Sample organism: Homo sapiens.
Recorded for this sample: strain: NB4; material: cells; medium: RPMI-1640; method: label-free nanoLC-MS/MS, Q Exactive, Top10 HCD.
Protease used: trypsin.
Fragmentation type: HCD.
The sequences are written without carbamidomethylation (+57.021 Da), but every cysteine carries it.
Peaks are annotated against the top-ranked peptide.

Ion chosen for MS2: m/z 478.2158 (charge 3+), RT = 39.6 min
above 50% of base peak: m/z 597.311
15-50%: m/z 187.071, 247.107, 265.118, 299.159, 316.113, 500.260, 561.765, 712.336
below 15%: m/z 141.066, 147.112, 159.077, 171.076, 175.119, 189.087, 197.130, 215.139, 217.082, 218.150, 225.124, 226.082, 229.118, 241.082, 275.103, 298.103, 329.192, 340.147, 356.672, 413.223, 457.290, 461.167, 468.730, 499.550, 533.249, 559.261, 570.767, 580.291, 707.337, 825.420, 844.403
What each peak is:
ion	m/z
y1	175.119
y3	413.223
y4	500.260
y5	597.311
y5++	299.159
y6	712.336
y6++	356.672
y7	825.420
y10++	570.767
y8-H2O++	468.730
y9-H2O++	533.249
y10-H2O++	561.765
b2-H2O	275.103
b4-H2O	461.167
a2	265.118
GE-CO internal	159.077
ST-H2O internal	171.076
GE internal	187.071
ST internal	189.087
ID internal	229.118
GEQ[Deamidated]-H2O internal	298.103
GEQ[Deamidated] internal	316.113
Candidates, best first:
* EYGEQ[Deamidated]IDPSTHR: 99%
Mods: deamidation on Q5
Monoisotopic mass: 1431.6266 Da
Intensity explained: 75%
Cleavages seen: 7 of 11
Protein: Protein canopy homolog 2 (CNPY2, Q9Y2B0)
Protein's organism: Homo sapiens
Neutral mass: 1431.626 Da